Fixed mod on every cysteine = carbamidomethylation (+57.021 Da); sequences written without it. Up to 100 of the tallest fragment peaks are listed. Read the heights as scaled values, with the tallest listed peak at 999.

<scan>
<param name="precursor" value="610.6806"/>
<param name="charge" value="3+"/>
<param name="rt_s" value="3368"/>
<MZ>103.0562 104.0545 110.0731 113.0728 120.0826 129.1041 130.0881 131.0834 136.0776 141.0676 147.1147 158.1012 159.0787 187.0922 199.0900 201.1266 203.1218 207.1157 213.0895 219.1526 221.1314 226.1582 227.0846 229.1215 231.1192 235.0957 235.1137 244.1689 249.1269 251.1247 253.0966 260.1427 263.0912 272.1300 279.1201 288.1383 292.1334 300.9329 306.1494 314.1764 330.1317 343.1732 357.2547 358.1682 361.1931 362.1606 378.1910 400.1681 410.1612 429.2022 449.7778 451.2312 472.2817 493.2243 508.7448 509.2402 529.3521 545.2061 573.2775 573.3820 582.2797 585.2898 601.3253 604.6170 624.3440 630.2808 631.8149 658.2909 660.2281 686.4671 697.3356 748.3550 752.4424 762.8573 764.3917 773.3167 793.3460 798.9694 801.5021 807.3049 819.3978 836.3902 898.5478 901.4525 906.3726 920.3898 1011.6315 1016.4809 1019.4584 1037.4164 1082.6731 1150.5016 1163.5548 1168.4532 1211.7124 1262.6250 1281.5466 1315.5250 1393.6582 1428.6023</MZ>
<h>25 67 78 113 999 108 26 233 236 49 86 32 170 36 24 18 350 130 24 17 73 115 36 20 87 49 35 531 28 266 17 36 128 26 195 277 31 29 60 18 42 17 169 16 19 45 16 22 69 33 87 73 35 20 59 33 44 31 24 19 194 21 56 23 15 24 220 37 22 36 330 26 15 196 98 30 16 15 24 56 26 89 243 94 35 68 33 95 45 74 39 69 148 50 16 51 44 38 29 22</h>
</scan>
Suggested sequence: YAGVDLEALPDLANLKK, 0.90
Monoisotopic mass: 1828.9935 Da
Error: +14.5 ppm
Matched intensity: 14%
Matched peaks: 898.5478 is y8 | 136.0776 is imm(Y) | 207.1157 is a2 | 129.1041 is y1-H2O | 449.7778 is y8(2+) | 147.1147 is y1 | 1082.6731 is y10 | 686.4671 is y6 | 235.1137 is b2 | 1011.6315 is y9 | 292.1334 is b3 | 748.3550 is b7 | 130.0881 is y1-NH3 | 819.3978 is b8 | 801.5021 is y7 | 573.3820 is y5 | 1211.7124 is y11

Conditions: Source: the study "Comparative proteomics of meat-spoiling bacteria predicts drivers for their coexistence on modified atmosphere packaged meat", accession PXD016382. Digestion protease: trypsin. The instrument was Q Exactive HF-X, and the fragmentation method was HCD.